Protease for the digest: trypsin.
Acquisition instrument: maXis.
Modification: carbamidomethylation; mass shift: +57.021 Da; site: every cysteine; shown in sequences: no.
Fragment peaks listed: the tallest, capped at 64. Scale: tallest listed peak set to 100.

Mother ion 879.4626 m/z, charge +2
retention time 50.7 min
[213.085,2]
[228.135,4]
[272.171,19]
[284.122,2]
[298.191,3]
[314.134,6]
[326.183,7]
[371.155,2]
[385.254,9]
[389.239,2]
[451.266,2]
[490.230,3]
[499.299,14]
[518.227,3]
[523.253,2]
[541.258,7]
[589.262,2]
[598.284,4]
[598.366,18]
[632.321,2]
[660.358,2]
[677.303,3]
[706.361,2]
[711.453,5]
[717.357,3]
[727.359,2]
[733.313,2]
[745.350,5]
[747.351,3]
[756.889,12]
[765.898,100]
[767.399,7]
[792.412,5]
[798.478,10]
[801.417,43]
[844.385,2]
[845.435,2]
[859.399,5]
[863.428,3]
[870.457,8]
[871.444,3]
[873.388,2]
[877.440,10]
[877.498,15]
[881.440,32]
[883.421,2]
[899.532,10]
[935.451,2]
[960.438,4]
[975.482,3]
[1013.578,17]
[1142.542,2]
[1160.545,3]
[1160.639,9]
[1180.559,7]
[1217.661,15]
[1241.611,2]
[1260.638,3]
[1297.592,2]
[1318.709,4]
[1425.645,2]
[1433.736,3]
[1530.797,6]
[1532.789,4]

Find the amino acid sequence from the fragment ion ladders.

The precursor has m/z 879.4626 and charge 2+, which gives a neutral mass of 1756.911 Da.

Beginning at water plus a proton (19.018), read the y ions from the C-terminus:
y2 272.171: +253.153 = a gap, perhaps P + R
y3 385.254: +113.083 = L/I
y4 499.299: +114.045 = N
y5 598.366: +99.067 = V
y6 711.453: +113.087 = L/I
y7 798.478: +87.025 = S
y8 899.532: +101.054 = T
y9 1013.578: +114.046 = N
y10 1160.639: +147.061 = F
y11 1217.661: +57.022 = G
y12 1318.709: +101.048 = T
y13 1433.736: +115.027 = D
y14 1530.797: +97.061 = P
Spacing between the final y ion and MH+: 227.12 = a gap, perhaps A + R, or L/I + N, or Q + V

b ladder as read from the N-terminus, with a proton (1.007) as the base:
b? 228.135: +227.128 = a gap, perhaps A + R, or L/I + N, or Q + V
b? 541.258: +313.123 = an unassigned stretch
b? 598.284: +57.026 = G
b? 745.350: +147.066 = F
b? 859.399: +114.049 = N
b? 960.438: +101.039 = T
b? 1160.545: +200.107 = a gap, perhaps L/I + S, or T + V

Putting the steps together: <227.128>PDTGFNTSLVNL<253.153>. This is not a full sequence. Leu and Ile weigh the same, so both are written L.

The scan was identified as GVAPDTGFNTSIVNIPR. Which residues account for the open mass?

- GVA: calculated 227.127, observed 227.128
- PR: calculated 253.154, observed 253.153
The whole peptide comes to 1756.911 Da, against 1756.911 measured.

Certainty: 0.99
Ions assigned: 765.90 = y14²⁺ | 801.42 = y15²⁺ | 272.17 = y2 | 598.37 = y5 | 1013.58 = y9 | 1217.66 = y11 | 499.30 = y4 | 756.89 = y14-H2O²⁺ | 798.48 = y7 | 899.53 = y8 | 385.25 = y3 | 1160.64 = y10 | 870.46 = precursor-H2O²⁺ | 541.26 = b6 | 314.13 = internal PDT | 1530.80 = y14 | 859.40 = b9 | 792.41 = y15-H2O²⁺ | 745.35 = b8 | 711.45 = y6 | 598.28 = b7 | 1318.71 = y12 | 960.44 = b10 | 228.14 = b3 | 1160.55 = b12 | 1433.74 = y13 | 717.36 = a8 | 518.23 = internal PDTGF | 523.25 = b6-H2O | 1241.61 = b13-H2O | 213.09 = internal PD | 1142.54 = b12-H2O | 371.16 = internal PDTG | 284.12 = internal APD